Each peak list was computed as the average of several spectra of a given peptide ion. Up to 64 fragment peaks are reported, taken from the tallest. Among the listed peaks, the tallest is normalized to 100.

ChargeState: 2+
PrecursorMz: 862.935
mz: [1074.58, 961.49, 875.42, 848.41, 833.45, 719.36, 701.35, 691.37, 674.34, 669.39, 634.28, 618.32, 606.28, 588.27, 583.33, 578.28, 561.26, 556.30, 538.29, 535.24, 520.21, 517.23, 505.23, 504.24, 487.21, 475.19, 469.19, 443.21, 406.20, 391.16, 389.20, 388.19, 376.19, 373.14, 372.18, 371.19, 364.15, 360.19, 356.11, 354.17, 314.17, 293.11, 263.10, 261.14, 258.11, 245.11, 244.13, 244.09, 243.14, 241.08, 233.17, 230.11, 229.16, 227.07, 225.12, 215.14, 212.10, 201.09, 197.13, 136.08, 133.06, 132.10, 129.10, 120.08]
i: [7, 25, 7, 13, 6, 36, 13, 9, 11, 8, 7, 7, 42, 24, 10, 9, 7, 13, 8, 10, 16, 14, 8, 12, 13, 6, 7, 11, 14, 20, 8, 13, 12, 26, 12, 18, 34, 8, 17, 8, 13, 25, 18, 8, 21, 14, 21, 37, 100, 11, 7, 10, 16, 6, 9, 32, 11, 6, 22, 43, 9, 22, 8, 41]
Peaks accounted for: 132.10 y1, 261.14 y2, 389.20 y3, 243.14 b2, 406.20 b3, 535.24 b4, 606.28 b5, 719.36 b6, 961.49 b8, 1074.58 b9, 371.19 y3-H2O, 372.18 y3-NH3, 634.28 y5-NH3, 875.42 y7-H2O, 225.12 b2-H2O, 388.19 b3-H2O, 517.23 b4-H2O, 588.27 b5-H2O, 701.35 b6-H2O, 215.14 a2, 578.28 a5, 691.37 a6, 201.09 EA internal, 230.11 QE-CO internal, 244.09 DQ internal, 258.11 QE internal, 263.10 FD internal, 293.11 YE internal, 314.17 EAI internal, 364.15 YEA internal, 373.14 DQE internal, 376.19 LFD internal, 391.16 FDQ internal, 504.24 LFDQ internal, 505.23 ELFD internal, 520.21 FDQE internal, 120.08 imm. F, 136.08 imm. Y, 244.13 b2 13C
Proposed sequence: ELYEAILELFDQEL, probability 99%
Theoretical neutral mass: 1723.8556 Da
Share of listed intensity explained: 76%
Order not fixed by the main ion series: E1-L2, L7-E8, F10-D11

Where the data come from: The sample derives from Escherichia coli. Fragmentation used: HCD.